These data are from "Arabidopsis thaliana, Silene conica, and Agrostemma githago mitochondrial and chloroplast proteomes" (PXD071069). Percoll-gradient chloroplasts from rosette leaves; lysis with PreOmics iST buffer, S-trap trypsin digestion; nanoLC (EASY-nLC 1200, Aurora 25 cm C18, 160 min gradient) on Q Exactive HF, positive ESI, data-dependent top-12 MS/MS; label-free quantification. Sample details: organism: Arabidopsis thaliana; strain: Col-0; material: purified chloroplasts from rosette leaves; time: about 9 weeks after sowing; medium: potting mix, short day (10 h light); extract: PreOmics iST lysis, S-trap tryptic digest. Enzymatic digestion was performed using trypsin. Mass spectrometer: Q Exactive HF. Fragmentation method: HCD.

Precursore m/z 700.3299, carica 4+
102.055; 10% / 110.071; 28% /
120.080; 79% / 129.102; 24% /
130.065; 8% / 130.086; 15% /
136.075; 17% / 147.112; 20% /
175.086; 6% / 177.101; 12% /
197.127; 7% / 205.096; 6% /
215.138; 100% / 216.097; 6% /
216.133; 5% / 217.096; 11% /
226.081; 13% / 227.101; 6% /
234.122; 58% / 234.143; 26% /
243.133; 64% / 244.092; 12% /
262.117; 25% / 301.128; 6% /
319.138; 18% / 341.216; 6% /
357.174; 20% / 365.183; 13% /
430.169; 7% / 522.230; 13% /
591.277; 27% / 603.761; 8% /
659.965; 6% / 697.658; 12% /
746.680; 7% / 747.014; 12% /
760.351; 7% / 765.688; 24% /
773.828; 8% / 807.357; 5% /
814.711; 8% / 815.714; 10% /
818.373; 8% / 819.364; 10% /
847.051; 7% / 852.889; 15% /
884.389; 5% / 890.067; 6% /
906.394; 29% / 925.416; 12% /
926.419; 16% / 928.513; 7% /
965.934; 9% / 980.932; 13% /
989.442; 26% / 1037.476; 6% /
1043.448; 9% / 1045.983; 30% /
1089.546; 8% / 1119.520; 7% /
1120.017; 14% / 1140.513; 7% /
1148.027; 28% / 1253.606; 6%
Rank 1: LENFGFIQFRPGGEYHSNNPEMSK [99%]
PTMs: none
Share of listed intensity explained: 85%
Cleavages seen: 16 of 23
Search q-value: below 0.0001
Neutral mass: 2797.290 Da
Order not fixed by the main ion series: L1-E2, F9-R10, P11-E14, P20-E21
Identified fragments: 102.055: immonium E, 110.071: immonium H, 120.080: immonium F, 129.102: y1-H2O, 130.086: y1-NH3, 136.075: immonium Y, 147.112: y1, 177.101: int. FG-CO, 205.096: int. FG, 215.138: a2, 216.097: int. EN-CO, 216.133: y2-H2O, 226.081: int. EN-H2O, 227.101: int. PE, 234.122: int. NF-CO, 234.143: y2, 243.133: b2, 244.092: int. EN, 262.117: int. NF, 301.128: int. YH, 319.138: int. NFG, 357.174: b3, 365.183: y3, 430.169: int. EYH, 522.230: y9++, 591.277: y5, 603.761: y10++, 659.965: y17+++, 697.658: y18+++, 746.680: y19+++, 747.014: y19+++ isotope, 765.688: y20+++, 773.828: y14++, 814.711: y21+++, 819.364: y7, 906.394: y8, 925.416: y16++, 980.932: y17-NH3++, 989.442: y17++, 1037.476: y18-NH3++, 1043.448: y9, 1045.983: y18++, 1119.520: y19++, 1120.017: y19++ isotope, 1148.027: y20++